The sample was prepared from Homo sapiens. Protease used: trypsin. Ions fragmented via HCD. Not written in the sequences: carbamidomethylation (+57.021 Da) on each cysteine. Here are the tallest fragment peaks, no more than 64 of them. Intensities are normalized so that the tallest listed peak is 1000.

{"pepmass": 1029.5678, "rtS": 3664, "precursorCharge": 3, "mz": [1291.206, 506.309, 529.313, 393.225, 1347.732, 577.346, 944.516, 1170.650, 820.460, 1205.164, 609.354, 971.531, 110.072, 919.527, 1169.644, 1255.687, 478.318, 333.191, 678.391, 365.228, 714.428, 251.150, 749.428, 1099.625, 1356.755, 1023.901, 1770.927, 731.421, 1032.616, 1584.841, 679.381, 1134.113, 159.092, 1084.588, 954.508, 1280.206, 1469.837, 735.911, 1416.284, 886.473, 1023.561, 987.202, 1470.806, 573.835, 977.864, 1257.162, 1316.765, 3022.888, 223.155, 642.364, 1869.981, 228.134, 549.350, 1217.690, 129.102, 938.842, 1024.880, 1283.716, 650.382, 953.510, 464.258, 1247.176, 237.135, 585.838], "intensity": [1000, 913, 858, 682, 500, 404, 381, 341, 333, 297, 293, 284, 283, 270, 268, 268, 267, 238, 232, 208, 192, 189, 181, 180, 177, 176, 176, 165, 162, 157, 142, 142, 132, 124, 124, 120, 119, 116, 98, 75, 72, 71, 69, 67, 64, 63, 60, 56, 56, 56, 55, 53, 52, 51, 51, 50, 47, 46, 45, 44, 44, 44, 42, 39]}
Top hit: GVVHLATAAVLNAVWDLWAKQEGKPVWK [firm, 99%]
Modified residues: none; Formula: C146H224N38O36; Theoretical neutral mass: 3085.6865 Da; Precursor error: -1.6 ppm; Bond coverage: 22 of 27; Taxon: Homo sapiens; Residues the ladder does not order: G1-V3, Q21-E22, G23-K24, P25-V26
Fragment assignments: 333.191 = y2, 529.313 = y4, 714.428 = y6, 971.531 = y8, 1099.625 = y9, 1170.650 = y10, 585.838 = y10^2, 1356.755 = y11, 1469.837 = y12, 1584.841 = y13, 1770.927 = y14, 1869.981 = y15, 1084.588 = y18^2, 1134.113 = y19^2, 1169.644 = y20^2, 1205.164 = y21^2, 1255.687 = y22^2, 1291.206 = y23^2, 1347.732 = y24^2, 1416.284 = y25^2, 944.516 = y25^3, 393.225 = b4, 506.309 = b5, 577.346 = b6, 678.391 = b7, 749.428 = b8, 820.460 = b9, 919.527 = b10, 1032.616 = b11, 573.835 = b12^2, 1217.690 = b13, 609.354 = b13^2, 1316.765 = b14, 1470.806 = b27^2, 953.510 = y8-H2O, 954.508 = y8-NH3, 1247.176 = y22-NH3^2, 731.421 = b8-H2O, 650.382 = b14-NH3^2, 129.102 = a2, 365.228 = a4, 549.350 = a6, 1023.561 = precursor-H2O^3, 1023.901 = precursor-NH3^3, 223.155 = int. HL-CO, 228.134 = int. LN, 237.135 = int. VH, 251.150 = int. HL, 110.072 = immonium H, 159.092 = immonium W